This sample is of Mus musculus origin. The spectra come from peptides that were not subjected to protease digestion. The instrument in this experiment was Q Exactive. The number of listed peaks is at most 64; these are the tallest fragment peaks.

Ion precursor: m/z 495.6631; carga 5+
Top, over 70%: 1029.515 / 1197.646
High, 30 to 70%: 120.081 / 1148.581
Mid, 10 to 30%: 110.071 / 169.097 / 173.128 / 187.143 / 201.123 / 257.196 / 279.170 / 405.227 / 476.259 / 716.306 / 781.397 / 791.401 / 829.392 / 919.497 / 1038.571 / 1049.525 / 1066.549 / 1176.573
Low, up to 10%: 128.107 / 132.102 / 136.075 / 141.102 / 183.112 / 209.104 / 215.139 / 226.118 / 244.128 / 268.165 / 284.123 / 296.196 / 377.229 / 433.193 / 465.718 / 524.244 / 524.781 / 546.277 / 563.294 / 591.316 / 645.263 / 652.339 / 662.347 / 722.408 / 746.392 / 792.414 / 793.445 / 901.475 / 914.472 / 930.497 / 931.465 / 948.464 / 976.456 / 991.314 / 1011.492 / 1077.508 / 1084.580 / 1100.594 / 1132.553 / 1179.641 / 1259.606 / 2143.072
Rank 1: VTLASHHPADFTPAVHASLDKFL (50%); else VTLASHHPADFTPAVHASLDKFI (50%)
Measured neutral mass: 2473.279 Da
Assignments for the leading candidate: [(110.071, "immonium H"), (120.081, "immonium F"), (132.102, "y1"), (141.102, "int. PA-CO"), (169.097, "int. PA"), (173.128, "a2"), (183.112, "b2-H2O"), (187.143, "int. TL-CO"), (201.123, "b2"), (209.104, "int. HA"), (215.139, "int. TL"), (244.128, "int. DK"), (268.165, "int. PAV"), (279.170, "y2"), (284.123, "int. PAD"), (296.196, "b3-H2O"), (433.193, "int. ASHH"), (476.259, "int. PAVHA"), (563.294, "int. PAVHAS"), (591.316, "b6-H2O"), (722.408, "y6"), (746.392, "b7"), (792.414, "y22+++"), (793.445, "y7"), (914.472, "b9"), (930.497, "y8"), (1011.492, "b10-H2O"), (1029.515, "b10"), (1100.594, "y10"), (1148.581, "a11"), (1176.573, "b11"), (1179.641, "y11-H2O"), (1197.646, "y11"), (1259.606, "b12-H2O"), (2143.072, "y20-H2O")]